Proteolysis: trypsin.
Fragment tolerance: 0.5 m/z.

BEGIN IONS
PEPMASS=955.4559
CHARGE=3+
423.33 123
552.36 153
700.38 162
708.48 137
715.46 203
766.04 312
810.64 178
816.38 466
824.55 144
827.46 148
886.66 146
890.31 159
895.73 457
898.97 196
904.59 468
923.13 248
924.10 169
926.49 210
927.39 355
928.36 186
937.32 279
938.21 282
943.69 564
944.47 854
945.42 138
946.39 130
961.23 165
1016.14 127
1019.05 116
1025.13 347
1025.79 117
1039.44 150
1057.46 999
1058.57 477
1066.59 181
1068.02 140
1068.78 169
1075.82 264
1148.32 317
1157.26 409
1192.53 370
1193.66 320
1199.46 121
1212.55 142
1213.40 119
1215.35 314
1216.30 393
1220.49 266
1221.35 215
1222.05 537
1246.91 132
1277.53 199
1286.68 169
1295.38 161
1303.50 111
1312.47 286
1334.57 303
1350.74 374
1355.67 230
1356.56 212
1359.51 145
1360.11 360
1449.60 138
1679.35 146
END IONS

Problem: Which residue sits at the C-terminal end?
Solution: Residue: lysine (K).

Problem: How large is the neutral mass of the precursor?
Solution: With 1.00728 as the proton mass, (m/z − 1.00728) × 3 = 2863.346 Da.

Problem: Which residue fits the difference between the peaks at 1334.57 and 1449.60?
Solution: A gap of 115.03 fits aspartate (D), residue mass 115.03.

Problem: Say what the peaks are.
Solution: 552.36 is y4, 708.48 is b13²⁺, 766.04 is b14²⁺, 816.38 is y6, 824.55 is y14-H2O²⁺, 898.97 is y15²⁺, 904.59 is b17²⁺, 927.39 is y7-NH3 or a9, 944.47 is y7, 945.42 is y7 isotope, 961.23 is b18²⁺, 1016.14 is b19-H2O²⁺, 1025.13 is b19²⁺, 1039.44 is y8-H2O, 1057.46 is y8, 1058.57 is y8 isotope, 1066.59 is b20-H2O²⁺, 1075.82 is b20²⁺, 1157.26 is b21²⁺, 1199.46 is b11, 1212.55 is b22-H2O²⁺, 1220.49 is y9, 1221.35 is y9 isotope, 1222.05 is b22²⁺, 1246.91 is y22²⁺, 1277.53 is y10, 1295.38 is b23²⁺, 1312.47 is y23²⁺, 1334.57 is y11, 1350.74 is b24-H2O²⁺, 1360.11 is b24²⁺, 1449.60 is y12

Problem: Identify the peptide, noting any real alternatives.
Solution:
1. IKMPTQNAALMTDDGGYIQTYEFEK [0.99]

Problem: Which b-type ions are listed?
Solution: b11, b13, b14, b17, b18, b19, b20, b21, b22, b23 and b24.

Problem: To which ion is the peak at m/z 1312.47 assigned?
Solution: Ion y23²⁺ is the peak at m/z 1312.47: the last 23 residues (MPTQNAALMTDDGGYIQTYEFEK), charge 2+.